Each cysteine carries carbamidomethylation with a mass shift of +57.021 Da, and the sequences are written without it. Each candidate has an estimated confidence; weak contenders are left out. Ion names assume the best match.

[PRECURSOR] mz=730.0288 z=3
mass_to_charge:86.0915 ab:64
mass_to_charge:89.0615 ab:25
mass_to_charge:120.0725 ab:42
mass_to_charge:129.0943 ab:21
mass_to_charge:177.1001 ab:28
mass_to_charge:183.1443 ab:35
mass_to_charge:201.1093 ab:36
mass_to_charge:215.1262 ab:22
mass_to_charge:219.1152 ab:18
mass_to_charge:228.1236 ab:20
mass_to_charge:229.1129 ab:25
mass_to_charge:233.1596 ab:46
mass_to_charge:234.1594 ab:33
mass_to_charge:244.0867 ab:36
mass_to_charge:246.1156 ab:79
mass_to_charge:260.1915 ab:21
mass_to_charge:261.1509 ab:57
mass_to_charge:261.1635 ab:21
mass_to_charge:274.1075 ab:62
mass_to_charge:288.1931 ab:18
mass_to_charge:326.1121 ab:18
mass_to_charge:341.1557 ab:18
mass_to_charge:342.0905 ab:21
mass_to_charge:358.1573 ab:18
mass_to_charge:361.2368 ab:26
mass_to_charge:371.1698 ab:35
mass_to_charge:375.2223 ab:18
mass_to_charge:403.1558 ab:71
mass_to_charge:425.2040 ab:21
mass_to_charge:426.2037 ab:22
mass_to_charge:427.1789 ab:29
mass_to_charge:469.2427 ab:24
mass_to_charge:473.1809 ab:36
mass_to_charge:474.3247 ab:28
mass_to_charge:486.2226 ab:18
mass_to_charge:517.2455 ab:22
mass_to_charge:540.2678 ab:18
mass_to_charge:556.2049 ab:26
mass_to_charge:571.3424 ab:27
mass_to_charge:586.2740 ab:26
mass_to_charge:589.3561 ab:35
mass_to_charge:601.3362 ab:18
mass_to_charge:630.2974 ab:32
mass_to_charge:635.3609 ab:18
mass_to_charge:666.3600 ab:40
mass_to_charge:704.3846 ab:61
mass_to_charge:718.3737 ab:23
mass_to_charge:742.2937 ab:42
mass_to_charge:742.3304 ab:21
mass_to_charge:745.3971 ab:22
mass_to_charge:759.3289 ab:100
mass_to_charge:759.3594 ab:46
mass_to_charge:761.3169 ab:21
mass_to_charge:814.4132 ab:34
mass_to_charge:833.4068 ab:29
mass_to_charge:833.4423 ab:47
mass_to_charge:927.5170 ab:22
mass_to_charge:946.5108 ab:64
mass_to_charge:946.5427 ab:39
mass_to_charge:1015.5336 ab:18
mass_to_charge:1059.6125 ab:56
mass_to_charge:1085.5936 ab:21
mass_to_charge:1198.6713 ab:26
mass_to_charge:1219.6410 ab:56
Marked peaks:
m/z 474.3247: y4
m/z 486.2226: ELNE internal
m/z 571.3424: y5-H2O
m/z 589.3561: y5
m/z 630.2974: b5
m/z 704.3846: y6
m/z 742.2937: b6-NH3
m/z 759.3289: b6
m/z 946.5108: y8
m/z 1059.6125: y9
m/z 1219.6410: y10
Ranking:
#1 CIELNEPICILEDDITLK, 0.90
Precursor error: -7.2 ppm; Cleavages seen: 8 of 17; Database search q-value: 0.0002

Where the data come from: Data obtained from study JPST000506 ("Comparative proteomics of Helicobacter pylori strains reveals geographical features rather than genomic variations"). Sample conditions: organism: Helicobacter pylori. The sample was digested using trypsin.